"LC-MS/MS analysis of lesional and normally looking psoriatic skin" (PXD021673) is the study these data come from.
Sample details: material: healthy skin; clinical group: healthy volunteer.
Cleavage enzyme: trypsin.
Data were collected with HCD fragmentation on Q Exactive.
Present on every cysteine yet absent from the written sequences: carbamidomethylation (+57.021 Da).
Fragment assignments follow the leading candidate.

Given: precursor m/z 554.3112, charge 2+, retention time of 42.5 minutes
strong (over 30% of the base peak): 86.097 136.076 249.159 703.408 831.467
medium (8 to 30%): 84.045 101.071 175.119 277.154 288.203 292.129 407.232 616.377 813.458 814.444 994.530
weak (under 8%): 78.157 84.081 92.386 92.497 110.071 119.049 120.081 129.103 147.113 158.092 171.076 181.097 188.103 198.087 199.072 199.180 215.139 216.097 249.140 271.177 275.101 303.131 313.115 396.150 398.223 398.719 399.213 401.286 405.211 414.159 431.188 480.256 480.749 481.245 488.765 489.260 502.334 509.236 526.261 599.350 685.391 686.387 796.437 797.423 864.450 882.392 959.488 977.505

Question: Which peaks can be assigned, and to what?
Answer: y1 +R 175.119, y2 +L 288.203, y3 +I 401.286, y4 +T 502.334, y5 +N 616.377, y6 +S 703.408, y7 +Q 831.467, y8 +Y 994.530, b2 +LY 277.154, b3 +Q 405.211, y1-NH3 158.092, y2-NH3 271.177, y5-NH3 599.350, y6-H2O 685.391, y6-NH3 686.387, y7-H2O 813.458, y7-NH3 814.444, y7-H2O 2+ 407.232, y8-NH3 977.505, y8-H2O 2+ 488.765, y8-NH3 2+ 489.260, a2 249.159, internal QS-CO 188.103, internal QS-H2O 198.087, internal TI 215.139, internal QS 216.097, internal YQ 292.129, internal SNT 303.131, internal QSNT 431.188, immonium Q-NH3 84.045, immonium L/I 86.097, immonium Q 101.071, immonium Y 136.076

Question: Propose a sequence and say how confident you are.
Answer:
1. LYQSNTILR, firm